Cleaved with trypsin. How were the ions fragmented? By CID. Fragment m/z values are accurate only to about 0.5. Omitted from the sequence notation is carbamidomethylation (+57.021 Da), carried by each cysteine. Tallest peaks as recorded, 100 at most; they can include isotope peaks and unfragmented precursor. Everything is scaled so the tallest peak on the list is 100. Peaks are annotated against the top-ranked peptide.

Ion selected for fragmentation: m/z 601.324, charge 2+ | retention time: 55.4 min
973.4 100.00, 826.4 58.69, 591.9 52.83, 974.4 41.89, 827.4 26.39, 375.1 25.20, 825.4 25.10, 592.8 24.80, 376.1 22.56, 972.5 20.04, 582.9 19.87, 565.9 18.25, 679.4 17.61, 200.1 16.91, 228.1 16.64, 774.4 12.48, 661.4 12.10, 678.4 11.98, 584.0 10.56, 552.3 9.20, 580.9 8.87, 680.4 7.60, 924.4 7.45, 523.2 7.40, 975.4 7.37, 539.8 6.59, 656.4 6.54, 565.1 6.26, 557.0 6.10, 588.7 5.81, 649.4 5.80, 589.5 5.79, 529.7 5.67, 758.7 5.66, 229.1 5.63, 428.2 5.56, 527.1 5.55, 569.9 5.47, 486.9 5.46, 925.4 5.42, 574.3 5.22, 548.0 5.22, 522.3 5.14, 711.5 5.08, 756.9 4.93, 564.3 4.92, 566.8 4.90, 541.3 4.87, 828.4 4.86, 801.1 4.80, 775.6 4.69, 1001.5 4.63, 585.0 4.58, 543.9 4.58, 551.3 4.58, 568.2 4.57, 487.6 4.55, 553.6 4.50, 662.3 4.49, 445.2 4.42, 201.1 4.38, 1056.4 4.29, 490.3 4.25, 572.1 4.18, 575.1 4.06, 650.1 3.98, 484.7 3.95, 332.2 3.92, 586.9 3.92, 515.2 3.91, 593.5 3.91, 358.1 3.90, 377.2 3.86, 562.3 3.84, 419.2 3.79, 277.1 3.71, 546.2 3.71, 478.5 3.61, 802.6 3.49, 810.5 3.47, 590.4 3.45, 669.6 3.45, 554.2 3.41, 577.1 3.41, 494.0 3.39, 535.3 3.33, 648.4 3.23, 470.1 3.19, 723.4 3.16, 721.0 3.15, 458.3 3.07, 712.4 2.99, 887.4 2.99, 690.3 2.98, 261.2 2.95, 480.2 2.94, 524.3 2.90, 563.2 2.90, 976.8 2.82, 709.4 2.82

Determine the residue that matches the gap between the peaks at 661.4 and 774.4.
The gap amounts to 113.0; the matching residue is leucine or isoleucine (L/I) at residue mass 113.1.

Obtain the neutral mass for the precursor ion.
1200.633 Da, the result of (m/z minus 1.00728) times 2.

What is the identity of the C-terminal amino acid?
Lysine, i.e. K.

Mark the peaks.
ion	m/z
y2 +NK	261.2
y3 +A	332.2
y4 +L	445.2
y6 +DT	661.4
y7 +L	774.4
y9 +NL	1001.5
y10++ +E	565.9
b5	541.3
b6 +D	656.4
b5-H2O	523.2
parent-H2O++	591.9
y6 M+1	662.3
y7 M+1	775.6

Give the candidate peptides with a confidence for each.
AENLLDTLANK, confident, 99%

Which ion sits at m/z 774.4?
The ion y7 gives the peak at m/z 774.4; it corresponds to the last 7 residues (LDTLANK), charge 1+.

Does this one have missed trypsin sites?
Zero.

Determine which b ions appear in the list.
b5 and b6.